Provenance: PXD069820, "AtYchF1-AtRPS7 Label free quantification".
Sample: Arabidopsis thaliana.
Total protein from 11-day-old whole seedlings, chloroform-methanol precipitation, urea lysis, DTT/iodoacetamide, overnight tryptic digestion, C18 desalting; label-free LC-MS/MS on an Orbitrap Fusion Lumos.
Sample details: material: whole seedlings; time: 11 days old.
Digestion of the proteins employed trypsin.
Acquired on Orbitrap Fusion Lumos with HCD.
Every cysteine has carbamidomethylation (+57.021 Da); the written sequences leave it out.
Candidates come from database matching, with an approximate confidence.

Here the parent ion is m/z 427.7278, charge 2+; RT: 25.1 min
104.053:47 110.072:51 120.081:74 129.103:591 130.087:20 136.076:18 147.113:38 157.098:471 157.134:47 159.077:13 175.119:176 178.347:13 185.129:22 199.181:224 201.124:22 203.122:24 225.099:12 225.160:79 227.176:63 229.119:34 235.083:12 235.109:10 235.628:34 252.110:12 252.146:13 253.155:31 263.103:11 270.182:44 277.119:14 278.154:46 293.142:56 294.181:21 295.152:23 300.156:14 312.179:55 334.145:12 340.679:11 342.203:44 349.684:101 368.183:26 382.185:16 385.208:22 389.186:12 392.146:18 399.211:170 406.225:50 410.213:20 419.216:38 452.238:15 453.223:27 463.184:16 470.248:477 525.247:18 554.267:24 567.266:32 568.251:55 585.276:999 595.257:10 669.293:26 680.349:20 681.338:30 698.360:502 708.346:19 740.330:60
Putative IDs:
1. [+43.0058]-LLDASHR: 80%
Precursor neutral mass: 853.441 Da
Fragment matches: 175.119 (y1 +R), 312.179 (y2 +H), 399.211 (y3 +S), 470.248 (y4 +A), 235.628 (y4^2), 585.276 (y5 +D), 293.142 (y5^2), 698.360 (y6 +L), 349.684 (y6^2), 157.098 (b1 +[+43.0058]-L), 270.182 (b2 +L), 385.208 (b3 +D), 295.152 (y2-NH3), 382.185 (y3-NH3), 452.238 (y4-H2O), 453.223 (y4-NH3), 567.266 (y5-H2O), 568.251 (y5-NH3), 681.338 (y6-NH3), 340.679 (y6-H2O^2), 129.103 (a1), 419.216 (precursor-NH3^2), 159.077 (int AS), 201.124 (int LD-CO), 225.099 (int SH), 229.119 (int LD), 300.156 (int LDA), 110.072 (immonium H)